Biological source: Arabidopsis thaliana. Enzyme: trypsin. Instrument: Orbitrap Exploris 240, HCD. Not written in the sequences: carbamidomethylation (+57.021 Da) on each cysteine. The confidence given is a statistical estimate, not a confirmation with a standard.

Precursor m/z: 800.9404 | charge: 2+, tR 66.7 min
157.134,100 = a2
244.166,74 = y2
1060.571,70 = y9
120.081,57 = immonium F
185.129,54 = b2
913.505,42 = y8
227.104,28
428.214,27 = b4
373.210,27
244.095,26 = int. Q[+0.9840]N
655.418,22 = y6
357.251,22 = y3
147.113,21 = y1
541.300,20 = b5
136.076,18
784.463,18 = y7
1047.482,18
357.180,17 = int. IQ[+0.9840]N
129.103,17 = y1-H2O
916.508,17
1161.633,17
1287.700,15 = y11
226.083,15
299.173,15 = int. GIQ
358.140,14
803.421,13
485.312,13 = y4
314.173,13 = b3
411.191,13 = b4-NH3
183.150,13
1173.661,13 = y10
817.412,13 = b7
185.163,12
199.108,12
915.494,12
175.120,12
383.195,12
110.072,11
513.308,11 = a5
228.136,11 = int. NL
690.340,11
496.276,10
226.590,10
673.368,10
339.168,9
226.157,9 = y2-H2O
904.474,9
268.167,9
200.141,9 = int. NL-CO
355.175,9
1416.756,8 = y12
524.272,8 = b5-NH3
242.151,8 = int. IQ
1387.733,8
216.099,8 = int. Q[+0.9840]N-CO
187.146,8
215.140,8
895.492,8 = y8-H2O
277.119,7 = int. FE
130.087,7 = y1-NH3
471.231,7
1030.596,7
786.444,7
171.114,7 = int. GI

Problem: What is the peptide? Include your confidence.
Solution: AIQ[+0.9840]NLFEEGIQLPK
Conf.: 0.99

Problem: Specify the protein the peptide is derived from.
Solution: Lipoxygenase 2, chloroplastic (LOX2, P38418), residues 343 to 356; it is shared, with other genes numbering 4.

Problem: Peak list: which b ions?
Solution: b2, b3, b4, b5 and b7.